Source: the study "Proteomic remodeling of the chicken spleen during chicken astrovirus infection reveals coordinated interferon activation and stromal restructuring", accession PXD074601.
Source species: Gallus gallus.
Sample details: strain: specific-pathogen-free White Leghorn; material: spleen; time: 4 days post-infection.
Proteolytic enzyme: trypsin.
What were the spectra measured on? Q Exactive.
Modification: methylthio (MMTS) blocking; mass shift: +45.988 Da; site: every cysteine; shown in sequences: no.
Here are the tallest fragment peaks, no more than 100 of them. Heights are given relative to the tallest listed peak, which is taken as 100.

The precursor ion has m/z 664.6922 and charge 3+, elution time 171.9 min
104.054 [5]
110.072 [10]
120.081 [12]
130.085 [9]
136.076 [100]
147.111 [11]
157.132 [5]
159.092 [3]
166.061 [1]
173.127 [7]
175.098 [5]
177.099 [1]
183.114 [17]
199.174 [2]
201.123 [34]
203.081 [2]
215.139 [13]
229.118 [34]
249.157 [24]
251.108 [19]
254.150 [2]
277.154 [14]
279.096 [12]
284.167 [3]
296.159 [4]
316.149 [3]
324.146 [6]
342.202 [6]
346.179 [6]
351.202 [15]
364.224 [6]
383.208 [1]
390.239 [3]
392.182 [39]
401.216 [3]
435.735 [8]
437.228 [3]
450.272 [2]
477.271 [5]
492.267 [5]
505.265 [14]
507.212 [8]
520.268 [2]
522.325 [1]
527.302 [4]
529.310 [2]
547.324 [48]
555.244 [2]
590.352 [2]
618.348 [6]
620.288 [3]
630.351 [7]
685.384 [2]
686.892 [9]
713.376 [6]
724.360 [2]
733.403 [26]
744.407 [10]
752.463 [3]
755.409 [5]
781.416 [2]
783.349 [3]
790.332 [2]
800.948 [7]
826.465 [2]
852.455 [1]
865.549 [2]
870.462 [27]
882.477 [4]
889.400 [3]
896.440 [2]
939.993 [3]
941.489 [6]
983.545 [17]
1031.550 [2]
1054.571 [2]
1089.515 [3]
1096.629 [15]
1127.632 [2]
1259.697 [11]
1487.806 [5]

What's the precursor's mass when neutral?
1991.055 Da, the result of (m/z minus 1.00728) times 3.

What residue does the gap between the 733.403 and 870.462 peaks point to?
The step is 137.059; histidine (H) has residue mass 137.059 and matches it.

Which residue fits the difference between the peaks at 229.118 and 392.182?
The residue matching the gap of 163.064 is tyrosine (Y), residue mass 163.063.

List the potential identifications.
LDYLDLYLIHWPVGFK (very high, 99%)

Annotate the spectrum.
immonium Y = 136.076; y5 = 547.324; b3 = 392.182; b2 = 229.118; a2 = 201.123; y7 = 870.462; y6 = 733.403; y8 = 983.545; y3 = 351.202; y9 = 1096.629; y2-NH3 = 277.154; b4 = 505.265; immonium F = 120.081; internal DY = 279.096; y10 = 1259.697; y1 = 147.111; y12^2+ = 744.407; immonium H = 110.072; y1-NH3 = 130.085; y11^2+ = 686.892; internal DYLD = 507.212; y7^2+ = 435.735; y13^2+ = 800.948; y10^2+ = 630.351; internal HW = 324.146; internal LDL = 342.202; y12 = 1487.806; a4 = 477.271; y14^2+ = 882.477; b5 = 620.288; immonium W = 159.092; internal IHW = 437.228; internal LYL = 390.239; y15^2+ = 939.993; internal PVGF = 401.216; y4 = 450.272; internal HWPV = 520.268; internal PVG = 254.150; b7 = 896.440; internal WPV = 383.208

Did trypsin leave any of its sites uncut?
It has none.